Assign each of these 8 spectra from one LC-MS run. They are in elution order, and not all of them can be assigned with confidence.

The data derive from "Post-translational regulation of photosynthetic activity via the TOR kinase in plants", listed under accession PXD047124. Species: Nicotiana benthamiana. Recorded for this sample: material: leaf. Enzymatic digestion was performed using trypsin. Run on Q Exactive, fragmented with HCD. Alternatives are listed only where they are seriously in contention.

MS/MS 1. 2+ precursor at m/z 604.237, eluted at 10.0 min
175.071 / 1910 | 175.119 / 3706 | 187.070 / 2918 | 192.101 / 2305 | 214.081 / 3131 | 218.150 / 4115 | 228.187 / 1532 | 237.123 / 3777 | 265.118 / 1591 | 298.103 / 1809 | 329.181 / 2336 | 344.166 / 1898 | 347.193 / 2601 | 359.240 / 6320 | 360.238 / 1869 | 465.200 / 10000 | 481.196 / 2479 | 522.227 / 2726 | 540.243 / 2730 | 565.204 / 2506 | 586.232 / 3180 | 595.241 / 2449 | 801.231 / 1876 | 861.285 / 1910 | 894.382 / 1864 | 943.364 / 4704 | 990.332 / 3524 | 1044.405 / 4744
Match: YTGEGESDEAK, carrying a sodium ion in place of a proton (+21.982 Da) at an undetermined site
Match probability: 0.35
Lower-ranked matches: none close
Assigned peaks: 1044.405 [y10] | 943.364 [y9] | 218.150 [y2] | 237.123 [a2] | 990.332 [b9] | 347.193 [y3] | 595.241 [precursor-H2O++] | 329.181 [y3-H2O] | 861.285 [b8] | 265.118 [b2]

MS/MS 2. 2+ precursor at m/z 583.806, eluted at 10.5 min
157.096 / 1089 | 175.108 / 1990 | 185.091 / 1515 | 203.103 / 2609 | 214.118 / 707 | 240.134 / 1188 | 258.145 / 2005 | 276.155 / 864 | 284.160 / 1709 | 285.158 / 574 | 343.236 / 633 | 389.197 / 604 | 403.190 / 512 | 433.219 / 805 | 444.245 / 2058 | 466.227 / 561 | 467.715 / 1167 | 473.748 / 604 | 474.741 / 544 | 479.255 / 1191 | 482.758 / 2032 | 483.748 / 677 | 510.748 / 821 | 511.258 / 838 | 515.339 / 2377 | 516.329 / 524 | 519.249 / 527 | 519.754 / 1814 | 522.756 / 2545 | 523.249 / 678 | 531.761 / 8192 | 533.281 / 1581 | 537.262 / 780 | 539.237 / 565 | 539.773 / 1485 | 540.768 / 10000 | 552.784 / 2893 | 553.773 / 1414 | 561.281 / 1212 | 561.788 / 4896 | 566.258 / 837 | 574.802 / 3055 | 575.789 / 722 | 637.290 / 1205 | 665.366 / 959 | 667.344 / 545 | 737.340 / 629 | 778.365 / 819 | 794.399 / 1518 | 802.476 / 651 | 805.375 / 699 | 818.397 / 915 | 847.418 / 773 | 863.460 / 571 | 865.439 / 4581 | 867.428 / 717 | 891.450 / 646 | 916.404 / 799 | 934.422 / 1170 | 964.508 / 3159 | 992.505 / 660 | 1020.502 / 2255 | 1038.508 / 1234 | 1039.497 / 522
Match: no confident match

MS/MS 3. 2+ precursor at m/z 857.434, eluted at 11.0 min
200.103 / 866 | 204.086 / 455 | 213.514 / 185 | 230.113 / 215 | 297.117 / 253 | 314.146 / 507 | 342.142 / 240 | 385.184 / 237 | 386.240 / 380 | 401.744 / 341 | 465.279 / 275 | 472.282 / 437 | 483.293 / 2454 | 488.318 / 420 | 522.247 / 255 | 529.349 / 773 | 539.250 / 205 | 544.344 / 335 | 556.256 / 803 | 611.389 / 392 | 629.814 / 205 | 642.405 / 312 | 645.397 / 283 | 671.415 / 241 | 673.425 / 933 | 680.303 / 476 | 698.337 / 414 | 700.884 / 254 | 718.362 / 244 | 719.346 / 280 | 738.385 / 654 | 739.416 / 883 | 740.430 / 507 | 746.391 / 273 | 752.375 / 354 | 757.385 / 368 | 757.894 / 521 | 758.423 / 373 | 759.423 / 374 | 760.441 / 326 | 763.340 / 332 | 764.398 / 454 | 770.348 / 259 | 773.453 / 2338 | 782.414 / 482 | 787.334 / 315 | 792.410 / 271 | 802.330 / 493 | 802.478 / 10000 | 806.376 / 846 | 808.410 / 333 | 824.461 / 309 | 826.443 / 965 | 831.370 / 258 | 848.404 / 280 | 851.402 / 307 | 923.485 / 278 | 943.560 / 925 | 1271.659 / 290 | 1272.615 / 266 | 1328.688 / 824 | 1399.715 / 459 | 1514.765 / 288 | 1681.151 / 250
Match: AQNAGGSSSVNEKPPAAK with an M+1 precursor
Match probability: 0.90
Lower-ranked matches: none close
Assigned peaks: 483.293 [y5] | 200.103 [b2] | 1328.688 [y14] | 757.894 [y16++ M+1] | 314.146 [b3] | 740.430 [y7] | 1399.715 [y15] | 611.389 [y6] | 386.240 [y4] | 757.385 [y16++] | 1271.659 [y13] | 297.117 [b3-NH3] | 385.184 [b4]

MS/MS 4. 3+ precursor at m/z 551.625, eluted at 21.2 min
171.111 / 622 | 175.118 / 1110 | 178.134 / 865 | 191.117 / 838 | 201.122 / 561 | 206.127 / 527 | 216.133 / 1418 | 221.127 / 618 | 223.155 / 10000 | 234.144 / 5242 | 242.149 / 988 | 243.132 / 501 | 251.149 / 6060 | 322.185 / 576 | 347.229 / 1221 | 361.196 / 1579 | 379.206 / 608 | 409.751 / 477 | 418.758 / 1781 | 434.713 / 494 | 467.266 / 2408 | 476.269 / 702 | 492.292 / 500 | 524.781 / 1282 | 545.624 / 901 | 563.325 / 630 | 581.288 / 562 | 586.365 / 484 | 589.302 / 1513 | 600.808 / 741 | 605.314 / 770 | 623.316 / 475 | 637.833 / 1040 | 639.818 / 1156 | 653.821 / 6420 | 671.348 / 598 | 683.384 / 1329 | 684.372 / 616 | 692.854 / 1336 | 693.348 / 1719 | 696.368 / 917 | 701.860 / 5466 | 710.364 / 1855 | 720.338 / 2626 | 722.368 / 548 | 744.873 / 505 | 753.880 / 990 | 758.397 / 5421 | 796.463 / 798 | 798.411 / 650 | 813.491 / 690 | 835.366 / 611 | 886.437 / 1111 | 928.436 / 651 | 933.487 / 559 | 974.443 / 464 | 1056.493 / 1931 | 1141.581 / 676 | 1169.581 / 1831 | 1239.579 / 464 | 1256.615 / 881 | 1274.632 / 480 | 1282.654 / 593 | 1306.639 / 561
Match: HIQLAVRN[+0.9840]DEELSK
Match probability: 0.99
Lower-ranked matches: none close
Assigned peaks: 223.155 [a2] | 653.821 [b11++] | 251.149 [b2] | 701.860 [y12++] | 758.397 [y13++] | 234.144 [y2] | 720.338 [y6] | 467.266 [b8++] | 710.364 [b12++] | 693.348 [y12-NH3++] | 361.196 [b3-H2O] | 589.302 [b10++] | 216.133 [y2-H2O] | 692.854 [y12-H2O++] | 524.781 [b9++] | 347.229 [y3] | 637.833 [y11++] | 753.880 [b13++] | 242.149 [internal IQ] | 545.624 [precursor-H2O+++] | 605.314 [y5] | 476.269 [y4] | 563.325 [b5] | 171.111 [internal AV] | 835.366 [y7] | 379.206 [b3] | 581.288 [y10++] | 201.122 [internal LS] | 1306.639 [b11] | 744.873 [b13-H2O++] | 243.132 [internal EL] | 492.292 [b4] | 409.751 [b7++] | 974.443 [y8-NH3]

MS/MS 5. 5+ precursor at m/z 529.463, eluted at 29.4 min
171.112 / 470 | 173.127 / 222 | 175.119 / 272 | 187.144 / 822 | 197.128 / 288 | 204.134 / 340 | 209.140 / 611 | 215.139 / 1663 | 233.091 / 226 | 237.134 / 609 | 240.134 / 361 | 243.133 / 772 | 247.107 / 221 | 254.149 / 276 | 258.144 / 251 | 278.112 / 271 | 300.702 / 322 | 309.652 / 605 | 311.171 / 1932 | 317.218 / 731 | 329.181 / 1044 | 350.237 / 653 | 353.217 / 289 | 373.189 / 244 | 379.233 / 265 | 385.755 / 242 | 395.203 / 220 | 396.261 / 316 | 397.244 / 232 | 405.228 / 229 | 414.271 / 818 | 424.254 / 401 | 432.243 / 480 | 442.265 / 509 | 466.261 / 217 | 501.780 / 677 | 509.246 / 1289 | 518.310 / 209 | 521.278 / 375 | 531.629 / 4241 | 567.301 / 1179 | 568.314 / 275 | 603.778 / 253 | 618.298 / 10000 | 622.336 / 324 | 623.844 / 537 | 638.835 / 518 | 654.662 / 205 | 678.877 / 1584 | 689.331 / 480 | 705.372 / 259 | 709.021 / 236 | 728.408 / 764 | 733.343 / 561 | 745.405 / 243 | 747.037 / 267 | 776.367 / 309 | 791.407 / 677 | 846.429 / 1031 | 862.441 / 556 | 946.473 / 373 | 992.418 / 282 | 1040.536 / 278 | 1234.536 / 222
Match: LEYNYNSHNVYIMADKQKN[+0.9840]GIK
Match probability: 0.85
Lower-ranked matches: none close
Assigned peaks: 215.139 [a2] | 567.301 [y10++] | 243.133 [b2] | 317.218 [y3] | 501.780 [y9++] | 623.844 [y11++] | 432.243 [y4] | 776.367 [b19+++] | 705.372 [y12++] | 1234.536 [b10] | 466.261 [y8++]

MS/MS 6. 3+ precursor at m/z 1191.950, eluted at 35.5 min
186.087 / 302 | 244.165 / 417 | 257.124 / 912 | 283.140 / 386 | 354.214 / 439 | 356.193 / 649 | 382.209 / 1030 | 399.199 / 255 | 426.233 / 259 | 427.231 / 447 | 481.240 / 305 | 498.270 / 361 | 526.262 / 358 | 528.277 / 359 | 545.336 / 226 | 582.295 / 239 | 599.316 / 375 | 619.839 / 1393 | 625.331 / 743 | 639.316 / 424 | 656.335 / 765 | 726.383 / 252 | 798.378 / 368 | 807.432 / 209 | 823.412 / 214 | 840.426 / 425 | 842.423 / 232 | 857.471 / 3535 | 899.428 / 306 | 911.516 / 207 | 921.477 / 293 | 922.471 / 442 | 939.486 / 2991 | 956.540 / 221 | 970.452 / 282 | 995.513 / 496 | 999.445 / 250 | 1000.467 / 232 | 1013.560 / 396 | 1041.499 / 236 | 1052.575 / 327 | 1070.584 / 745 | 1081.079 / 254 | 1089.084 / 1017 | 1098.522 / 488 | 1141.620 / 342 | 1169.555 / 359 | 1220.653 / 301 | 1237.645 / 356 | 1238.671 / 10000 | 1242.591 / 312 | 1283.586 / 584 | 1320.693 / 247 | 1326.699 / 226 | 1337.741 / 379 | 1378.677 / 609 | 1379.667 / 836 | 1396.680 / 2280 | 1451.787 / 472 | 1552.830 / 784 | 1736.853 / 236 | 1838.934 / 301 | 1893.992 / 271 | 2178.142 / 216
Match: NAAVAAAN[+0.9840]GGANAANFPSVGANVTNVPAGGVPSGAIPTPK with an M+1 precursor
Match probability: 0.30
Lower-ranked matches: NAAVAAANGGANAANFPSVGANVTNVPAGGVPSGAIPTPK with an M+2 precursor (0.15)
A deamidated peptide is hard to tell from a heavier isotope of the unmodified one.
Assigned peaks, taking the likeliest candidate: 257.124 [b3] | 356.193 [b4] | 427.231 [b5] | 244.165 [y2] | 798.378 [b10] | 498.270 [b6] | 481.240 [b6-NH3] | 186.087 [b2]

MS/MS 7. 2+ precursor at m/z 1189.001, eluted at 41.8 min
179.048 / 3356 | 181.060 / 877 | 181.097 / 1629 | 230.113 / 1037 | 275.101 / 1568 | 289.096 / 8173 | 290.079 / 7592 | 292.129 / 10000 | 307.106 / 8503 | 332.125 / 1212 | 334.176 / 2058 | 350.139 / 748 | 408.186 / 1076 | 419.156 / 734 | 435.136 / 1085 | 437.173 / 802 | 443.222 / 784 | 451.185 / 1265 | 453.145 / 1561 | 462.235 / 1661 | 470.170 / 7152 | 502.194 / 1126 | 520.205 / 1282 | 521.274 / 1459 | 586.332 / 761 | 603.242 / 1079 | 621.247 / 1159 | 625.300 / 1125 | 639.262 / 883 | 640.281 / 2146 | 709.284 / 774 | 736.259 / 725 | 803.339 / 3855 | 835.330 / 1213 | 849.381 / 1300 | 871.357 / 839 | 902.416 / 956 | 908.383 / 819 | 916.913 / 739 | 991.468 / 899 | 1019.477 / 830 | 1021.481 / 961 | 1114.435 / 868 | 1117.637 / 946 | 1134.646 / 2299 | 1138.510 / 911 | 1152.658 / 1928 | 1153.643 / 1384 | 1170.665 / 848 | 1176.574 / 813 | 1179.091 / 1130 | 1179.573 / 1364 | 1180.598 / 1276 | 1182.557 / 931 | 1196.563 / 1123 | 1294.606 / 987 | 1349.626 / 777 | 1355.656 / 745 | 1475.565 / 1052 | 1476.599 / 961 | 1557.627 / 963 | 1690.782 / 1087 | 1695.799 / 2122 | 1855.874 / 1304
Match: DSFSTTSYGDATNQVYGLYQC[+57.0215]
Match probability: 0.90
Lower-ranked matches: none close
Assigned peaks: 292.129 [internal YQ] | 307.106 [y2] | 289.096 [y2-H2O] | 290.079 [y2-NH3] | 470.170 [y3] | 803.339 [y6] | 179.048 [y1] | 640.281 [y5] | 334.176 [internal YGL] | 462.235 [internal GLYQ] | 453.145 [y3-NH3] | 520.205 [b5-H2O] | 332.125 [b3-H2O] | 621.247 [b6-H2O] | 1475.565 [b14] | 1557.627 [b15-NH3] | 902.416 [y7] | 639.262 [b6] | 1114.435 [b11-H2O] | 871.357 [b8-H2O] | 437.173 [b4] | 443.222 [internal TNQV] | 350.139 [b3] | 419.156 [b4-H2O]

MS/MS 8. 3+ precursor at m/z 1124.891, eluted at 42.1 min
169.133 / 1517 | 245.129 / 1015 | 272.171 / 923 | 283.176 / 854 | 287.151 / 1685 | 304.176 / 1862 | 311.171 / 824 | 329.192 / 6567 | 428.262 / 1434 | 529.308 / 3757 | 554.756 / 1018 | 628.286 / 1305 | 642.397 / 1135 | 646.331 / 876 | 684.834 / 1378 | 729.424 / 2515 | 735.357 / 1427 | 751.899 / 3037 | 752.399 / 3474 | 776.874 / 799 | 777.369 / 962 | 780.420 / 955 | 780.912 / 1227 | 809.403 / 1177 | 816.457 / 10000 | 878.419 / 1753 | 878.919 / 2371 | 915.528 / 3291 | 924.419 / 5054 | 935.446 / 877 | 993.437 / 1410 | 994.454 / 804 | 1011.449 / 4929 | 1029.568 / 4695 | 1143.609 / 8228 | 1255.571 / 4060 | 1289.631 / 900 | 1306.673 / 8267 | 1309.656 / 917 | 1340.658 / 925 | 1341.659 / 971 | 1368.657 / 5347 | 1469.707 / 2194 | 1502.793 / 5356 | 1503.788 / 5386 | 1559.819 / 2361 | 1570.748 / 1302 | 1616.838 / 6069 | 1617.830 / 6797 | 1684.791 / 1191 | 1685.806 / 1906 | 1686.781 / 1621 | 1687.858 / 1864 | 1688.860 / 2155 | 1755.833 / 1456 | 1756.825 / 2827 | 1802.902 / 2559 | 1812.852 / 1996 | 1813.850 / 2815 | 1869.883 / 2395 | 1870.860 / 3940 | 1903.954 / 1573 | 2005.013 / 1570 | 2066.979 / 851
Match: FRPSSAYDSPFLTTNAGGPVYNNVSSLTVGPR with an M+1 precursor
Match probability: 0.70
Lower-ranked matches: FRPSSAYDSPFLTTN[+0.9840]AGGPVYNNVSSLTVGPR (0.05)
A deamidated peptide is hard to tell from a heavier isotope of the unmodified one.
Assigned peaks, taking the likeliest candidate: 816.457 [y8] | 1306.673 [y12] | 1143.609 [y11] | 1617.830 [y16 M+1] | 329.192 [y3] | 1616.838 [y16] | 1503.788 [y14 M+1] | 1502.793 [y14] | 1368.657 [b12] | 924.419 [b8] | 1011.449 [b9] | 1029.568 [y10] | 1255.571 [b11] | 529.308 [y5] | 752.399 [y14++ M+1] | 915.528 [y9] | 751.899 [y14++] | 1756.825 [b16 M+1] | 1813.850 [b17 M+1] | 729.424 [y7] | 1869.883 [b18] | 878.919 [b16++ M+1] | 1559.819 [y15] | 1469.707 [b13] | 1812.852 [b17] | 1685.806 [b15 M+1] | 304.176 [b2] | 878.419 [b16++] | 287.151 [b2-NH3] | 1755.833 [b16] | 428.262 [y4] | 735.357 [b13++] | 993.437 [b9-H2O] | 684.834 [b12++] | 628.286 [b11++] | 1570.748 [b14] | 1684.791 [b15] | 642.397 [y6] | 554.756 [b10++] | 245.129 [internal PF] | 1341.659 [a12 M+1] | 777.369 [b14-NH3++] | 1340.658 [a12] | 272.171 [y2] | 935.446 [b18++] | 646.331 [b6] | 311.171 [internal GGPV] | 776.874 [b14-H2O++]